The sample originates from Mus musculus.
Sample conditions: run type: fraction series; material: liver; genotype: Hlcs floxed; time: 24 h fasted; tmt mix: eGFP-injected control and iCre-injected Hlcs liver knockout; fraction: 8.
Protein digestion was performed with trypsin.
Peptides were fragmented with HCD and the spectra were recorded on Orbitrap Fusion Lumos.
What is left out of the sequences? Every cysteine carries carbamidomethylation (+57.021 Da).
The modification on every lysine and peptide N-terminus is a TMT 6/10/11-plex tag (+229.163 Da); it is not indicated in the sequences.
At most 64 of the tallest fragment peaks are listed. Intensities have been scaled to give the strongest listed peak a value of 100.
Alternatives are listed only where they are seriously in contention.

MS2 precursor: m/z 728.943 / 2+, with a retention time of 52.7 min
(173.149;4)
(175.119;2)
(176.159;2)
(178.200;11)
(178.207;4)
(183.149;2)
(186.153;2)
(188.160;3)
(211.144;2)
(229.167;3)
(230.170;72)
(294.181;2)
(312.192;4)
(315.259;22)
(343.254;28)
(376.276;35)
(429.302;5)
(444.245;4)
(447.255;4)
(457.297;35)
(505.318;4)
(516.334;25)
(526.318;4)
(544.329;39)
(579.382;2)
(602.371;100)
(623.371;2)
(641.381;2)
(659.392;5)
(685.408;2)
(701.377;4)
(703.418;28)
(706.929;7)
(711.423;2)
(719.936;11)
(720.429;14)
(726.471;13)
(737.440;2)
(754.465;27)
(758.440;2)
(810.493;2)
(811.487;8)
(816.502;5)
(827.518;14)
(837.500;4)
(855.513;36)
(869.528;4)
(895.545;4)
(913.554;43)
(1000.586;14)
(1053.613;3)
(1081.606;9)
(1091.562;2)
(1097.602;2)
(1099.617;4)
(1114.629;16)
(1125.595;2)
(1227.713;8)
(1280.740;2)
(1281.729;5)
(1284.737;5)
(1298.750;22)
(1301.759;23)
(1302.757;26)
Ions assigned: y(1) (376.276), y(2) (505.318), y(3) (602.371), y(4) (703.418), y(5) (816.502), y(6) (913.554), y(7) (1000.586), y(8) (1114.629), b(1) (343.254), b(2) (457.297), b(3) (544.329), b(4) (641.381), b(5) (754.465), b(6) (855.513), b(8) (1081.606), y(4)-H2O (685.408), y(6)-H2O (895.545), y(8)-NH3 (1097.602), b(3)-H2O (526.318), b(4)-H2O (623.371), b(5)-NH3 (737.440), b(6)-H2O (837.500), a(1) (315.259), a(2) (429.302), a(3) (516.334), a(5) (726.471), a(6) (827.518), a(8) (1053.613), precursor-H2O²⁺ (719.936), precursor-NH3²⁺ (720.429), internal PL-CO (183.149), internal PL (211.144), internal PLT-H2O (294.181), internal PLT (312.192), tag ion (230.170)
First choice: LNSPLTPEK
Confidence: 99%
Molecular formula: C60[13C]8H115N13[15N]2O19
Share of listed intensity explained: 78%
Cleavages seen: 8 of 8
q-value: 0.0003
Residues the ladder does not order: none